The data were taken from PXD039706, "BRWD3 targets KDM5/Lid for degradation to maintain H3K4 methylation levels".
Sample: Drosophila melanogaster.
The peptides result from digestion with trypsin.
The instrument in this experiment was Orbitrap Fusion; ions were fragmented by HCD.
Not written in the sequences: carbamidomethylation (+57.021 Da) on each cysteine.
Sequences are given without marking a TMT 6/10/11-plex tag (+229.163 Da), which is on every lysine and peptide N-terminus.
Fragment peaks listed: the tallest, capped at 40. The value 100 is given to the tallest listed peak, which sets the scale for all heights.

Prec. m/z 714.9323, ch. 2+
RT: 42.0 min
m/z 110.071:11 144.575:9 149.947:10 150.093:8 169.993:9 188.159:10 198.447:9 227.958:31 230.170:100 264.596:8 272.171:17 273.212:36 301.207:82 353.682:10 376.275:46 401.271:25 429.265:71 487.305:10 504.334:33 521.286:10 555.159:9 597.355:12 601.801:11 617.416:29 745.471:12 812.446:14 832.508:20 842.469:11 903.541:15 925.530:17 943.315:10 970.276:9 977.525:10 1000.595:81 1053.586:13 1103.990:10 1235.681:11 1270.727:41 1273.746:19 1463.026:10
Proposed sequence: AQPASQLQK
Match confidence: 99%
Alternative assignments: none
Theoretical neutral mass: 1427.8502 Da
Bonds covered: 8 of 8
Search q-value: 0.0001
From protein: Ribosomal L1 domain-containing protein CG13096 (CG13096, Q9VLK2)
Residues: 198-206
Measured neutral mass: 1427.850 Da
Order taken from the database: none
Peak labels:
376.28,y1
504.33,y2
617.42,y3
745.47,y4
832.51,y5
903.54,y6
1000.60,y7
301.21,b1
429.27,b2
597.36,b4
812.45,b6
925.53,b7
1053.59,b8
487.31,y2-NH3
273.21,a1
401.27,a2
230.17,tag ion